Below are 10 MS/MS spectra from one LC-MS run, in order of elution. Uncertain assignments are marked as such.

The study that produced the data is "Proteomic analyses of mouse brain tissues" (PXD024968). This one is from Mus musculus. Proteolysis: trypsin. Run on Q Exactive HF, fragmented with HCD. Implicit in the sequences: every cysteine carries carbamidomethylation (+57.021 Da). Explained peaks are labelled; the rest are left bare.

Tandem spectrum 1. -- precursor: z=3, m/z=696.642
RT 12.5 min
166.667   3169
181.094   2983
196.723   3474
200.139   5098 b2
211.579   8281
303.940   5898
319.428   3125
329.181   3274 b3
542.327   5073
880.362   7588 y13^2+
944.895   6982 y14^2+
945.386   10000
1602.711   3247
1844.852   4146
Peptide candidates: {"AKECWEQEHEEREAEK": 0.60}

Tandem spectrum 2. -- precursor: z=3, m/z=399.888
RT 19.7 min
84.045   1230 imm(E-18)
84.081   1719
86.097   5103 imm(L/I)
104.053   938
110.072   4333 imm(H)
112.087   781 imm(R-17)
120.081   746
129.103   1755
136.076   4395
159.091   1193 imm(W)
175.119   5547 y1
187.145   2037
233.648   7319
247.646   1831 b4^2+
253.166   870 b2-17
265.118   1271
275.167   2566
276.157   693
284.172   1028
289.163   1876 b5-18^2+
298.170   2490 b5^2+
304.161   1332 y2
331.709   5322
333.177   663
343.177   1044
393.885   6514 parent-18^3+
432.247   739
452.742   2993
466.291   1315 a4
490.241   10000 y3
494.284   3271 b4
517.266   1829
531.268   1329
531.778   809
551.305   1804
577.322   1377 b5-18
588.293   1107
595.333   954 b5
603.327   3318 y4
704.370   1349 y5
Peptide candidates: {"LRSHTIWER": 0.99}
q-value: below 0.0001
Stretches of unproven order: L1-H4

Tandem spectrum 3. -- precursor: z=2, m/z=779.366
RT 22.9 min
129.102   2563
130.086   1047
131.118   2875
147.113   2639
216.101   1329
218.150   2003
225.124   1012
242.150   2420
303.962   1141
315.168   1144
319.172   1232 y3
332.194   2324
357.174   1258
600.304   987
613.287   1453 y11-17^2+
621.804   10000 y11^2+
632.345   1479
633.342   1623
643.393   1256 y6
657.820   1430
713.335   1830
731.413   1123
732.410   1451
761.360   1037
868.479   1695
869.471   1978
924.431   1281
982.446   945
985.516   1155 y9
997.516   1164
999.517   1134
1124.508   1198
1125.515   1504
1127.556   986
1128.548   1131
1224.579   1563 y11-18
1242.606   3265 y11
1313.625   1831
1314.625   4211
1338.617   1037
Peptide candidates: {"WEPCNNNPVKGSR": 0.90}
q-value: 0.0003
Stretches of unproven order: W1-E2, P3-C4, P8-K10, G11-R13

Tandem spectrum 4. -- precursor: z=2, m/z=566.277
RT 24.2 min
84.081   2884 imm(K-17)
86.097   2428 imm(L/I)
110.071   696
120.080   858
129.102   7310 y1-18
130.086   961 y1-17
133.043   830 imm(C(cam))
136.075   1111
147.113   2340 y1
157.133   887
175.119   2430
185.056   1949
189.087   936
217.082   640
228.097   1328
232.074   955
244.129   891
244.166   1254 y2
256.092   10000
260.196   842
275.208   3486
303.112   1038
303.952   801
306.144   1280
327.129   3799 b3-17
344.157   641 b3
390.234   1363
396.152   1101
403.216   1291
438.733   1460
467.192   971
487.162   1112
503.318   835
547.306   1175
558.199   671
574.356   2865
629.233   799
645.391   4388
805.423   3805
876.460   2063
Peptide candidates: {"TNQICVGDPK": 0.90}
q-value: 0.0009
Stretches of unproven order: T1-Q3, I4-D8

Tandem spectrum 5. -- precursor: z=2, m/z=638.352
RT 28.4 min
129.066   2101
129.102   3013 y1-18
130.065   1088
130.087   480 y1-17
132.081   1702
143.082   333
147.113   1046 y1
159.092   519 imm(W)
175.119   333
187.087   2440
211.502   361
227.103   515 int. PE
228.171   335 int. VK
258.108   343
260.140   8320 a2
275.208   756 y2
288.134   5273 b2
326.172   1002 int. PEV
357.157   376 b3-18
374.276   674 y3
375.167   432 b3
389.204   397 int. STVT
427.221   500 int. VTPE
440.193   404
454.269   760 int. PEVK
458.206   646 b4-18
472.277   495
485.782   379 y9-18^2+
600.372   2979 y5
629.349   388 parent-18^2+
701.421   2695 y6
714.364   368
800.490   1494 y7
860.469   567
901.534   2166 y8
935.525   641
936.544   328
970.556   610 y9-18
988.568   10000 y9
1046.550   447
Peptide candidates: {"TWSTVTPEVKK": 0.99}
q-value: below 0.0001
Stretches of unproven order: T1-W2, P7-E8

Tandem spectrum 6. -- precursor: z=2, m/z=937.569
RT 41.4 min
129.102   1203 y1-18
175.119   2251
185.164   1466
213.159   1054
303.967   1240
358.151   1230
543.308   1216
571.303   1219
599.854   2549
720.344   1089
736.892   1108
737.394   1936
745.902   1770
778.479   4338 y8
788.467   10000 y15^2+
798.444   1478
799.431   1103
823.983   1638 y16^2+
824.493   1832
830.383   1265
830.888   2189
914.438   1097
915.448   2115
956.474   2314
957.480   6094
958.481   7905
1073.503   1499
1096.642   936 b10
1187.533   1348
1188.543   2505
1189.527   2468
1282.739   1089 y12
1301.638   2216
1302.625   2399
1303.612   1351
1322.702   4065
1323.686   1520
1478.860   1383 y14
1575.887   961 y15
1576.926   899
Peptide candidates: {"VKAPPVFTQKPPPVGALK": 0.90}
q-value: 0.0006
Stretches of unproven order: V1-K2, P5-V6, F7-K10, P11-K18

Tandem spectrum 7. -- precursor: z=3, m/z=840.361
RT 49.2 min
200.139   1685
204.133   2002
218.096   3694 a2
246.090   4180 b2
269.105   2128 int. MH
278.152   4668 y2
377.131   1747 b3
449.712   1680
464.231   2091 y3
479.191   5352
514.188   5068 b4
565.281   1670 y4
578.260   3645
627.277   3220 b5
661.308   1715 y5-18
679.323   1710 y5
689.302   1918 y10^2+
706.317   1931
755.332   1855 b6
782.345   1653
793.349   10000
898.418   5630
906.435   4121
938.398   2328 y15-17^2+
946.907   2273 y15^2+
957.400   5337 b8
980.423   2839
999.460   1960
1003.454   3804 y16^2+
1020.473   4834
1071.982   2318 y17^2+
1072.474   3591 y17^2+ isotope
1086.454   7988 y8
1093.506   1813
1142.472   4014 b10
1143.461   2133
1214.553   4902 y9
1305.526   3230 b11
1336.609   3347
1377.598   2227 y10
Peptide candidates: {"NMMHIQSDNAYKEDYNTWMK": 0.99}
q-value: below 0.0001
Stretches of unproven order: N1-M2, S7-D8, N9-A10, E13-Y15, M19-K20

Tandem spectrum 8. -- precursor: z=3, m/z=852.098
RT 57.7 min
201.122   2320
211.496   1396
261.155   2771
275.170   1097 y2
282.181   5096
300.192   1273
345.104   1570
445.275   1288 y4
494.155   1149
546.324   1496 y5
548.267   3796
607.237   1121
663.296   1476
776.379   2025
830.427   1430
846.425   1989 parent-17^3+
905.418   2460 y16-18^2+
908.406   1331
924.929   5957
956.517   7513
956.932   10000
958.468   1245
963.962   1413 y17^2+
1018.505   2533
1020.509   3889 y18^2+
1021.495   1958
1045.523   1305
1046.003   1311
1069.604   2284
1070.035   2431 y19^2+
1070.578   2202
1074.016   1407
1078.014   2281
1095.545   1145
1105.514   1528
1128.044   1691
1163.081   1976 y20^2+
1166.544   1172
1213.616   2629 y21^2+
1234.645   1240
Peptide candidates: {"KTWVLVTDRADSCEFTVTGLQK": 0.90}
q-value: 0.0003
Stretches of unproven order: V6-V17, G19-L20, Q21-K22
Probable second peptide in the scan: LSVVDQEKVDKFM[Oxidation]IELDGTENK (3+, m/z 851.76): b2 201.122, y2 261.155, b3 300.192, y5 548.267, y6 663.296, y7 776.379, y9 1018.505

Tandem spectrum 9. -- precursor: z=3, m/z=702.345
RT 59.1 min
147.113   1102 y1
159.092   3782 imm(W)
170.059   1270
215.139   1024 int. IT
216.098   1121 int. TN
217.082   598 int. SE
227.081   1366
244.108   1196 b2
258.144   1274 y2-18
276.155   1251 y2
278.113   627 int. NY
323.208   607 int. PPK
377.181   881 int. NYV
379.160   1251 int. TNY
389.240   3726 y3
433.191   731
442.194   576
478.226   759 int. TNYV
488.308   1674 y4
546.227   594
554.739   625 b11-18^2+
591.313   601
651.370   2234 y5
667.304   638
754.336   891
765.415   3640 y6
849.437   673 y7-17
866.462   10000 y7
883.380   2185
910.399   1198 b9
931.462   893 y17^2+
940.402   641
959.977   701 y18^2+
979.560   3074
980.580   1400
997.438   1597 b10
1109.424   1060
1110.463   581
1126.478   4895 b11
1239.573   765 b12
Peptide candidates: {"WGPPKDDGGSEITNYVLEK": 0.99}
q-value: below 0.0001
Stretches of unproven order: P3-G9

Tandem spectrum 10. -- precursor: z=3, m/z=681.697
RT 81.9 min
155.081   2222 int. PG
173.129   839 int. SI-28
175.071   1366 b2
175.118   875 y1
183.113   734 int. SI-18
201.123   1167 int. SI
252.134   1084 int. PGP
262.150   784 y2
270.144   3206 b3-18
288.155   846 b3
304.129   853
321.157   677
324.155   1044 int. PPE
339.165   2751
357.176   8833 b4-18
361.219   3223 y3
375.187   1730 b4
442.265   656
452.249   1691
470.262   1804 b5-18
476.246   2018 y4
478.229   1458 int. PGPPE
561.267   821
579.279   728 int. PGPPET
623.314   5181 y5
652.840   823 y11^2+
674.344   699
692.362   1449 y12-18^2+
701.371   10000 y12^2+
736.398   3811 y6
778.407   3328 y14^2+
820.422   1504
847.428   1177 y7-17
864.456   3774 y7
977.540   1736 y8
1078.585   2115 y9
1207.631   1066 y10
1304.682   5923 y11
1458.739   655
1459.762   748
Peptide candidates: {"SSISIPGPPETLQIFDVSR": 0.99}
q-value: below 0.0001
Stretches of unproven order: P6-G7